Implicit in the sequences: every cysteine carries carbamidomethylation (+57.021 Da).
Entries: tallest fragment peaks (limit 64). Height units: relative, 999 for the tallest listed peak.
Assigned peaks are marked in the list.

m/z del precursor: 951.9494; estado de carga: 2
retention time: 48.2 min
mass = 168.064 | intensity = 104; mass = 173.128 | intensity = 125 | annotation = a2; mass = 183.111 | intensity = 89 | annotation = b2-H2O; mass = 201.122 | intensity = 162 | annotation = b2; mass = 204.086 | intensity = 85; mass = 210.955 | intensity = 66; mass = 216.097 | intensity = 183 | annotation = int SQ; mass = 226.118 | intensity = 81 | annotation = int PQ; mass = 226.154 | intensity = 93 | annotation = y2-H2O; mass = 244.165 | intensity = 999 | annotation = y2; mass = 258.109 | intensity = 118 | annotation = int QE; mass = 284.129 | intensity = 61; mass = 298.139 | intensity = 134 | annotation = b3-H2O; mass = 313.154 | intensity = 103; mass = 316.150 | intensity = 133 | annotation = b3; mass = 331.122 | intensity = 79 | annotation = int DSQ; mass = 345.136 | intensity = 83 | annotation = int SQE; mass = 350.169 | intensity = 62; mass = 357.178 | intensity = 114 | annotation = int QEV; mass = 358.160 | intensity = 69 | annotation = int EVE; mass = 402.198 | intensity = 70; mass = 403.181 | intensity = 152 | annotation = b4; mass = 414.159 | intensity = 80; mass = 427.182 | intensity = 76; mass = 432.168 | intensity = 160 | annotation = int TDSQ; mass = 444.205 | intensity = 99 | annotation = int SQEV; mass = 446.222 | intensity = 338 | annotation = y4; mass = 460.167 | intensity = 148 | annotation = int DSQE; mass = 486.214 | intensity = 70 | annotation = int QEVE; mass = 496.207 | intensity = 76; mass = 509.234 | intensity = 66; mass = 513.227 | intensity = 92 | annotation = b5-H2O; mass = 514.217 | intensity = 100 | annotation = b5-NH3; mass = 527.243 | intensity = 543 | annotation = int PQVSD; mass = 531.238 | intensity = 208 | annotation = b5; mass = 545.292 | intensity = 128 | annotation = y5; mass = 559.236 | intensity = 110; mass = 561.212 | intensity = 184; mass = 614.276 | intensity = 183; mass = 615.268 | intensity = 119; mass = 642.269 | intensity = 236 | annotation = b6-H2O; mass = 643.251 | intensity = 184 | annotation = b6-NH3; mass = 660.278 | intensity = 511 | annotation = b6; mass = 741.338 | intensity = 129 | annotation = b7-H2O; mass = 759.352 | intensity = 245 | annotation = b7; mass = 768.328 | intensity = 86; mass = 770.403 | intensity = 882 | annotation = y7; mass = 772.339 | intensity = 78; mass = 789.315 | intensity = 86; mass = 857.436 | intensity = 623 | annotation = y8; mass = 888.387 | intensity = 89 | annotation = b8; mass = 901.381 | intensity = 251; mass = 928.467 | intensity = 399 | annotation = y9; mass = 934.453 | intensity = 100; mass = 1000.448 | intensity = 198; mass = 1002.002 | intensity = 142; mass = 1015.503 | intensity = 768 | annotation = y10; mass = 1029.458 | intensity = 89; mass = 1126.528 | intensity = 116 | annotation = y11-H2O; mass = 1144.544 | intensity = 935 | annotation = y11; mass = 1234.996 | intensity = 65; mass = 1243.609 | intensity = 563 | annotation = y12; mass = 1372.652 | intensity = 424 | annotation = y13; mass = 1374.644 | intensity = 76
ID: VTDSQEVESASPQVSDPK
Certainty: near certain, 99%
Molecular formula: C78H127N21O34; Precursor error: -0.6 ppm; Intensity explained: 80%; Bond coverage: 13 of 17; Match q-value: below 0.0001; Measured neutral mass: 1901.884 Da; Order not fixed by the main ion series: V1-T2, P12-Q13, S15-D16, P17-K18

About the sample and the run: Species: Cricetulus griseus. Conditions of this sample: strain: CHO-K1 (monoclonal antibody producing); material: cells; medium: SFM-II; treatment: temperature shift to 31 °C. Enzyme used for proteolysis: trypsin. The instrument in this experiment was Orbitrap Eclipse; ions were fragmented by HCD.